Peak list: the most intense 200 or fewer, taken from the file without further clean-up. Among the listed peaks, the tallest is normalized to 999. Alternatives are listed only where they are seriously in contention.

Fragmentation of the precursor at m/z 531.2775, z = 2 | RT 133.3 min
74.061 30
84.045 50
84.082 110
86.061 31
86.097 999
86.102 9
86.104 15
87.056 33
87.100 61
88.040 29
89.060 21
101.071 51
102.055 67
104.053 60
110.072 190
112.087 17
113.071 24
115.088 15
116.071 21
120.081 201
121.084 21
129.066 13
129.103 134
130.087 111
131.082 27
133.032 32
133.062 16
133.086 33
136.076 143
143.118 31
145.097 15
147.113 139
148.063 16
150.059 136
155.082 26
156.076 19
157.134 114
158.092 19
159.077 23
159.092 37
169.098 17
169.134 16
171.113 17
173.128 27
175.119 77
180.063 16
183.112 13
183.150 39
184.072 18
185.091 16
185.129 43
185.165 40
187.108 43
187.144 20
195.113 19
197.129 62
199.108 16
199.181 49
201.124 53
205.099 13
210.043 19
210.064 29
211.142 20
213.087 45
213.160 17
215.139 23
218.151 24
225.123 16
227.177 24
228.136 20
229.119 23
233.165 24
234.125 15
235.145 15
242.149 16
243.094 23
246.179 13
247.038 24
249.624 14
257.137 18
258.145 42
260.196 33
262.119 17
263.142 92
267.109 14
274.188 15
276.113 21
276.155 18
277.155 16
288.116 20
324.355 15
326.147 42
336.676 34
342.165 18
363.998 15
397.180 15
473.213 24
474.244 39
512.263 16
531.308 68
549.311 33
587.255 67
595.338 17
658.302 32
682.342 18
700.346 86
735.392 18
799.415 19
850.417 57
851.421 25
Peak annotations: 150.059 is y1 +M | 263.142 is y2 +L | 326.147 is b3 +STH | 473.213 is b4 +F | 587.255 is b5 +N | 700.346 is b6 +L | 799.415 is b7 +V | 682.342 is b6-18 | 342.165 is b6-17^2 | 185.165 is internal LV-28 | 213.160 is internal LV | 228.136 is internal NL | 234.125 is internal FN-28 | 262.119 is internal FN | 512.263 is internal HFNL | 74.061 is T immonium | 86.097 is L/I immonium | 87.056 is N immonium | 104.053 is M immonium | 110.072 is H immonium | 120.081 is F immonium | 121.084 is F immonium 13C
Top candidate: STHFNLVLM (fair, 70%)

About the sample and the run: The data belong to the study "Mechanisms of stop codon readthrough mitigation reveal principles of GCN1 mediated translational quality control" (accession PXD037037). Organisms in this study: Caenorhabditis elegans and Homo sapiens. Protease: trypsin. Acquisition details: instrument Q Exactive HF, fragmentation HCD.